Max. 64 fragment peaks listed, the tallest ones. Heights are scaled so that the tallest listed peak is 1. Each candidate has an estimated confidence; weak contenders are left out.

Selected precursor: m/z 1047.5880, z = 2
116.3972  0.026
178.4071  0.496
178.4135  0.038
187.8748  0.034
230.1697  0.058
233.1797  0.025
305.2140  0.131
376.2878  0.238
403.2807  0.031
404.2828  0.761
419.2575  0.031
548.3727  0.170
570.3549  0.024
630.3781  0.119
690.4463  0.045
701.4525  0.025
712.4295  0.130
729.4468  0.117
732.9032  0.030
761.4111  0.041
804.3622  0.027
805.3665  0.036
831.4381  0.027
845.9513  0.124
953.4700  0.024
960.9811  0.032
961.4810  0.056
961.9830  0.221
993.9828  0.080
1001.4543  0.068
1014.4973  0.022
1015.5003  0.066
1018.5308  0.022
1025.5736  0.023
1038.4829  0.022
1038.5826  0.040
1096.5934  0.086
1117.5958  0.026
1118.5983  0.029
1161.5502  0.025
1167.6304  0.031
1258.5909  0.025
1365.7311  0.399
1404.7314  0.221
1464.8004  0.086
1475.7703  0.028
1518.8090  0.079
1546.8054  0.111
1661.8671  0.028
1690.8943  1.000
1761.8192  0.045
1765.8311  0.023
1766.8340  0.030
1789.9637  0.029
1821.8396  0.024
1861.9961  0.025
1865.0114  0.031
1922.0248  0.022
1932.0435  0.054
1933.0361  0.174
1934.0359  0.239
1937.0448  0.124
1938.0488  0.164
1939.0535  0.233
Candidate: (tmtpro)-VPEVPTAPATDAAPK(tmtpro) plus a sodium ion in place of a proton (+21.982 Da), site not determined
How sure: probable
Organism: Homo sapiens
Interpreted peaks: 548.37 [y2] | 690.45 [y4] | 1096.59 [y8] | 1167.63 [y9] | 1365.73 [y11] | 1464.80 [y12] | 732.90 [y12²⁺] | 1690.89 [y14] | 845.95 [y14²⁺] | 404.28 [b1] | 630.38 [b3] | 729.45 [b4] | 1404.73 [b11] | 1475.77 [b12] | 1546.81 [b13] | 376.29 [a1] | 701.45 [a4] | 1518.81 [a13] | 1038.58 [precursor-H2O²⁺] | 305.21 [whole tag]

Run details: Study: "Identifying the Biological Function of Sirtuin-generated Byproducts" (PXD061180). Species: Homo sapiens. The sample: strain: HCT116; material: cell lysate; extract: soluble fraction after 48-58 °C heat gradient; multiplexed treatments: water control, O-acetyl-ADP-ribose, ADP-ribose, nicotinamide, NAD, AMP (1 mM each). The proteins were cleaved with trypsin. The peptide ions were fragmented by HCD; the mass spectrometer was Orbitrap Fusion Lumos.